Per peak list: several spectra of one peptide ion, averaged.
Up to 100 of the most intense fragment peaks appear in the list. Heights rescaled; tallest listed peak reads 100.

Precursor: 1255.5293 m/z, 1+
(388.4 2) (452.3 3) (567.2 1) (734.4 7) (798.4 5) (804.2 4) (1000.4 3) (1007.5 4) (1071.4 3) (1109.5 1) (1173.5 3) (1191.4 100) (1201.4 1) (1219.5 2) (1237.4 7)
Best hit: AIASDC(+57.02)ADGM(+15.99)TK, strong, 90%
Modified residues: carbamidomethylation on C6 and oxidation on M10; Bond coverage: 3 of 11; Protein match: Dihydrolipoyl dehydrogenase (lpdA, P0A9P0); Residues: 387-398
Peak assignments: y7 (798.4) | y9 (1000.4) | y10 (1071.4)

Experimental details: The sample analysed here came from Escherichia coli. The method of fragmentation was CID. MS2 resolution: low (0.5 m/z tolerance).